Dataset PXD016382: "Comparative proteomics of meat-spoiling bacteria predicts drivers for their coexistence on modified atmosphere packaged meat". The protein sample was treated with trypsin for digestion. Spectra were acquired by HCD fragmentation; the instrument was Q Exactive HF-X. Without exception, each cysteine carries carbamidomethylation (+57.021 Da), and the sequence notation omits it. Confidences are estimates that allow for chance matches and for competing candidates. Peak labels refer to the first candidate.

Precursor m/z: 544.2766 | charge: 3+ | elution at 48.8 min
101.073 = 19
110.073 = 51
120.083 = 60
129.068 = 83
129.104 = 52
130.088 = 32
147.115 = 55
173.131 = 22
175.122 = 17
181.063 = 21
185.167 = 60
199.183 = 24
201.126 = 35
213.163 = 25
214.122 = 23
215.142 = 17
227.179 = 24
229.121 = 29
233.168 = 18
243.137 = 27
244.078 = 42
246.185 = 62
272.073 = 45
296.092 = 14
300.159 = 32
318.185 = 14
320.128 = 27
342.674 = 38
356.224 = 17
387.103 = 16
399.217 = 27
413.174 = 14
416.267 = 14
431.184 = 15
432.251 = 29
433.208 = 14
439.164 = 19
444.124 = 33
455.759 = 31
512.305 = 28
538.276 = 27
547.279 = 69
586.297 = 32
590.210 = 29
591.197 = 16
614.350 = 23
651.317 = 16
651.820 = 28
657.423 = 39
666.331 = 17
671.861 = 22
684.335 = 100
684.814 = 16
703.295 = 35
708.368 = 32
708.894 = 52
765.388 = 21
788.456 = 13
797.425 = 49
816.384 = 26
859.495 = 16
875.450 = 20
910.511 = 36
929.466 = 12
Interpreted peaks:
147.115 → y1
246.185 → y2
432.251 → y4
547.279 → y5
684.335 → y6
342.674 → y6 2+
797.425 → y7
399.217 → y7 2+
910.511 → y8
455.759 → y8 2+
512.305 → y9 2+
614.350 → y11 2+
671.861 → y12 2+
129.104 → y1-H2O
130.088 → y1-NH3
666.331 → y6-H2O
272.073 → b2-NH3
387.103 → b3-NH3
444.124 → b4-NH3
590.210 → b5-H2O
591.197 → b5-NH3
703.295 → b6-H2O
816.384 → b7-H2O
929.466 → b8-H2O
684.814 → b12-NH3 2+
101.073 → a1
538.276 → precursor-H2O 3+
199.183 → int IL-CO
201.126 → int EV-CO
227.179 → int IL
229.121 → int EV
318.185 → int GFI
320.128 → int DGF
439.164 → int HN[Deamidated]GE
110.073 → immonium H
120.083 → immonium F
Potential peptides:
- QCDGFILLHN[Deamidated]GEVK (confident, 99%)
PTMs: deamidation on N10 | Chemical formula: C71H111N19O23S | Theoretical neutral mass: 1629.7821 Da | Mass error: +15.8 ppm | Share of listed intensity explained: 62% | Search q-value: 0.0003 | Species: Carnobacterium divergens | Order not fixed by the main ion series: Q1-C2, G4-F5, G11-E12